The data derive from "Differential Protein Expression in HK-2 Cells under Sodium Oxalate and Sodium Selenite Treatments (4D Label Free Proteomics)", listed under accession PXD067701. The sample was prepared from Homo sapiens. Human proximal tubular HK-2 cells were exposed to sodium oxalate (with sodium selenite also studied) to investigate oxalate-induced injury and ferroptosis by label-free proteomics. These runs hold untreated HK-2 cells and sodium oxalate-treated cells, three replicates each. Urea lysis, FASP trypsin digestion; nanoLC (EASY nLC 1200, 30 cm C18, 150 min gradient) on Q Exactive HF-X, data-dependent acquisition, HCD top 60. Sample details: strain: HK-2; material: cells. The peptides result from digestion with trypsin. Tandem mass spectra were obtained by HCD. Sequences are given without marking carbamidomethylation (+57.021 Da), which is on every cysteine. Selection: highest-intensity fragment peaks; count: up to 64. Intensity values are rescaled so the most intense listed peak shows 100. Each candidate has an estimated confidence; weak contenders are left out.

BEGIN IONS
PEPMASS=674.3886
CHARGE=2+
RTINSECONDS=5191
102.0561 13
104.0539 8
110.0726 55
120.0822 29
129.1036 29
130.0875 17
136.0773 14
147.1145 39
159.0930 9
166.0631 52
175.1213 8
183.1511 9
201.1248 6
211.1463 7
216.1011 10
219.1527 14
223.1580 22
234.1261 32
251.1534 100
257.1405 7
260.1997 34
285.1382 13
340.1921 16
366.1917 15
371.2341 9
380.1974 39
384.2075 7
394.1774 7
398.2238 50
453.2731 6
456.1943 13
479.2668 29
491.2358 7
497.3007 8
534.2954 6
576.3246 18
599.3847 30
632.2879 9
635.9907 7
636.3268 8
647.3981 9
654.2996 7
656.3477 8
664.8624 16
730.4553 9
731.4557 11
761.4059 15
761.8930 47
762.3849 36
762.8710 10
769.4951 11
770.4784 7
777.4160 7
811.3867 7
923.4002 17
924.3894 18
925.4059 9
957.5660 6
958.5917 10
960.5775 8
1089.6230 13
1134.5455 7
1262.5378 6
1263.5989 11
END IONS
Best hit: NTTAFLTPLEIK (0.65)
Labelled peaks: 147.1145 = y1, 260.1997 = y2, 599.3847 = y5, 960.5775 = y8, 216.1011 = b2, 129.1036 = y1-H2O, 130.0875 = y1-NH3, 371.2341 = y3-H2O, 102.0561 = imm(E), 120.0822 = imm(F)